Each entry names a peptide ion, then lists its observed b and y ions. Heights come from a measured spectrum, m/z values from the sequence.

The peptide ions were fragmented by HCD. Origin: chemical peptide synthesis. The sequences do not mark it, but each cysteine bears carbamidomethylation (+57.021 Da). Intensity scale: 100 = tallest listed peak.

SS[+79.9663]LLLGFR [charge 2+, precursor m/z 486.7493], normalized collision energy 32
<peaks>
175.1190:10.0 y(1)
255.0377:5.0 b(2)
322.1874:5.0 y(2)
368.1217:3.0 b(3)
379.2088:68.0 y(3)
492.2929:100.0 y(4)
605.3770:81.0 y(5)
718.4610:10.0 y(6)
</peaks>

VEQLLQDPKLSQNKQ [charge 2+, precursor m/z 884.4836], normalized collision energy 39
<peaks>
147.0764:12.0 y(1)
229.1183:43.0 b(2)
275.1714:14.0 y(2)
357.1768:100.0 b(3)
389.2143:7.0 y(3)
470.2609:20.0 b(4)
517.2729:3.0 y(4)
583.3450:4.0 b(5)
604.3049:12.0 y(5)
717.3890:9.0 y(6)
826.4305:1.0 b(7)
845.4839:3.0 y(7)
942.5367:47.0 y(8)
1057.5636:3.0 y(9)
1185.6222:2.0 y(10)
1298.7063:3.0 y(11)
</peaks>

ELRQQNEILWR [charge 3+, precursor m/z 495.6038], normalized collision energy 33
<peaks>
175.1190:24.0 y(1)
237.6448:4.0 y(3)++
243.1339:2.0 b(2)
361.1983:38.0 y(2)
385.2012:2.0 b(6)++
399.2350:3.0 b(3)
449.7225:5.0 b(7)++
474.2823:100.0 y(3)
587.3664:42.0 y(4)
621.8387:12.0 y(9)++
655.3522:7.0 b(5)
678.3807:3.0 y(10)++
716.4090:12.0 y(5)
769.3951:6.0 b(6)
830.4519:5.0 y(6)
898.4377:8.0 b(7)
</peaks>

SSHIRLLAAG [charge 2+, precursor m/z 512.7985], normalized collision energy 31
<peaks>
147.0764:30.0 y(2)
175.0713:5.0 b(2)
218.1135:8.0 y(3)
291.1613:13.0 b(5)++
312.1302:22.0 b(3)
331.1976:2.0 y(4)
347.7034:34.0 b(6)++
404.2454:55.0 b(7)++
425.2143:4.0 b(4)
425.7665:79.0 y(8)++
439.7640:100.0 b(8)++
469.2825:10.0 y(9)++
475.2825:41.0 b(9)++
581.3154:7.0 b(5)
600.3828:23.0 y(6)
694.3995:14.0 b(6)
713.4669:33.0 y(7)
807.4835:17.0 b(7)
850.5258:15.0 y(8)
878.5207:23.0 b(8)
</peaks>

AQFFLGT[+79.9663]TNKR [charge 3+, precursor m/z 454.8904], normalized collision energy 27
<peaks>
175.1190:14.0 y(1)
200.1030:100.0 b(2)
259.6559:3.0 y(4)++
347.1714:10.0 b(3)
378.6736:12.0 y(6)++
417.2568:7.0 y(3)
435.2157:41.0 y(7)++
508.7499:62.0 y(8)++
518.3045:15.0 y(4)
582.2841:82.0 y(9)++
756.3400:23.0 y(6)
869.4241:31.0 y(7)
</peaks>

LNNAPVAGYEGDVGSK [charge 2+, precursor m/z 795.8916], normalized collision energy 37
<peaks>
147.1128:8.0 y(1)
228.1343:100.0 b(2)
234.1448:8.0 y(2)
291.1663:32.0 y(3)
342.1772:60.0 b(3)
390.2347:46.0 y(4)
413.2143:13.0 b(4)
505.2617:10.0 y(5)
510.2671:2.0 b(5)
562.2831:35.0 y(6)
589.7880:5.0 y(12)++
691.3257:21.0 y(7)
854.3890:13.0 y(8)
911.4105:39.0 y(9)
982.4476:50.0 y(10)
1081.5160:11.0 y(11)
1178.5688:60.0 y(12)
1249.6060:3.0 y(13)
1363.6488:2.0 y(14)
</peaks>

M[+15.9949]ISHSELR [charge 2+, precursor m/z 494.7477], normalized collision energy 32
<peaks>
175.1190:11.0 y(1)
261.1267:14.0 b(2)
288.2030:30.0 y(2)
321.1719:14.0 y(5)++
348.1588:8.0 b(3)
364.6879:30.0 y(6)++
417.2456:4.0 y(3)
421.2299:8.0 y(7)++
504.2776:30.0 y(4)
572.2497:2.0 b(5)
641.3365:32.0 y(5)
701.2923:6.0 b(6)
728.3686:100.0 y(6)
814.3763:2.0 b(7)
841.4526:8.0 y(7)
</peaks>

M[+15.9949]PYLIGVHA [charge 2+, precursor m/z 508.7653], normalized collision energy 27
<peaks>
227.1139:63.0 y(2)
245.0954:32.0 b(2)
248.6475:3.0 y(5)++
326.1823:5.0 y(3)
383.2037:69.0 y(4)
386.7213:4.0 y(7)++
408.1588:25.0 b(3)
435.2476:36.0 y(8)++
464.2415:33.0 b(8)++
496.2878:100.0 y(5)
521.2429:21.0 b(4)
609.3719:64.0 y(6)
634.3269:9.0 b(5)
691.3484:7.0 b(6)
772.4352:65.0 y(7)
790.4167:23.0 b(7)
869.4880:47.0 y(8)
927.4757:1.0 b(8)
</peaks>

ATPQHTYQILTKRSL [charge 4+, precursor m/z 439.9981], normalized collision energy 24
<peaks>
132.1019:2.0 y(1)
173.0921:13.0 b(2)
302.6925:1.0 y(5)++
359.2345:2.0 y(6)++
453.9296:2.0 y(11)+++
479.8058:1.0 y(8)++
496.6158:2.0 y(12)+++
503.3300:2.0 y(4)
528.9667:100.0 y(13)+++
561.3375:2.0 y(9)++
562.6493:5.0 y(14)+++
604.3777:5.0 y(5)
611.8613:4.0 y(10)++
680.3908:13.0 y(11)++
717.4617:3.0 y(6)
744.4201:2.0 y(12)++
830.5458:1.0 y(7)
</peaks>

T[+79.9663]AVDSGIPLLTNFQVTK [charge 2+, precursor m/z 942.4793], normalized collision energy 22
<peaks>
147.1128:2.0 y(1)
248.1605:3.0 y(2)
347.2289:2.0 y(3)
352.1268:9.0 b(3)
467.1537:1.0 b(4)
475.2875:2.0 y(4)
554.1858:2.0 b(5)
580.8373:1.0 y(10)++
611.2073:2.0 b(6)
622.3559:1.0 y(5)
724.2913:18.0 b(7)
736.3988:3.0 y(6)
766.9196:2.0 y(14)++
837.4465:7.0 y(7)
934.4282:1.0 b(9)
950.5306:6.0 y(8)
1047.5122:2.0 b(10)
1160.6674:100.0 y(10)
1273.7515:3.0 y(11)
1330.7729:6.0 y(12)
1417.8049:2.0 y(13)
1532.8319:6.0 y(14)
</peaks>

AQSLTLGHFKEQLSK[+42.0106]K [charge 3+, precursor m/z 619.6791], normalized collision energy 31
<peaks>
147.1128:4.0 y(1)
200.1030:23.0 b(2)
287.1350:7.0 b(3)
317.2183:5.0 y(2)
404.2504:6.0 y(3)
517.3344:2.0 y(4)
525.3031:2.0 y(8)++
593.8326:8.0 y(9)++
622.3433:14.0 y(10)++
645.3930:4.0 y(5)
678.8853:11.0 y(11)++
729.4092:28.0 y(12)++
774.4356:5.0 y(6)
785.9512:20.0 y(13)++
829.4672:100.0 y(14)++
902.5306:7.0 y(7)
1049.5990:7.0 y(8)
1186.6578:1.0 y(9)
1243.6793:5.0 y(10)
</peaks>

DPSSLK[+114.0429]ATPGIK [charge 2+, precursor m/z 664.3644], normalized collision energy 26
<peaks>
147.1128:7.0 y(1)
213.0870:8.0 b(2)
300.1190:7.0 b(3)
387.1510:8.0 b(4)
414.2711:44.0 y(4)
500.2351:10.0 b(5)
515.3188:14.0 y(5)
558.3246:29.0 y(10)++
586.3559:35.0 y(6)
606.8510:100.0 y(11)++
742.3730:14.0 b(6)
828.4938:40.0 y(7)
914.4578:22.0 b(8)
941.5778:9.0 y(8)
1028.6099:27.0 y(9)
1115.6418:9.0 y(10)
</peaks>

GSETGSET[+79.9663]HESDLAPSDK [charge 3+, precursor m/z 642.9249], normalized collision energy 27
<peaks>
145.0608:17.0 b(2)
147.1128:9.0 y(1)
262.1397:3.0 y(2)
274.1034:7.0 b(3)
375.1510:13.0 b(4)
432.1725:3.0 b(5)
446.2245:55.0 y(4)
517.2617:16.0 y(5)
630.3457:10.0 y(6)
745.3727:10.0 y(7)
748.3010:20.0 y(13)++
776.8118:88.0 y(14)++
827.3356:100.0 y(15)++
832.4047:11.0 y(8)
891.8569:19.0 y(16)++
961.4473:11.0 y(9)
</peaks>

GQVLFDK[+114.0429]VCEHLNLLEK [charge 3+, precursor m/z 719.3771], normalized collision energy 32
<peaks>
147.1128:10.0 y(1)
186.0873:100.0 b(2)
276.1554:15.0 y(2)
285.1557:41.0 b(3)
389.2395:12.0 y(3)
398.2398:4.0 b(4)
433.7584:1.0 y(7)++
502.3235:6.0 y(4)
545.3082:1.0 b(5)
578.2950:3.0 y(9)++
616.3665:11.0 y(5)
627.8292:4.0 y(10)++
729.4505:9.0 y(6)
748.8981:19.0 y(11)++
806.4116:27.0 y(12)++
866.5094:10.0 y(7)
879.9458:54.0 y(13)++
936.4879:35.0 y(14)++
986.0220:13.0 y(15)++
995.5520:7.0 y(8)
1155.5826:27.0 y(9)
1254.6511:14.0 y(10)
1611.8159:2.0 y(12)
</peaks>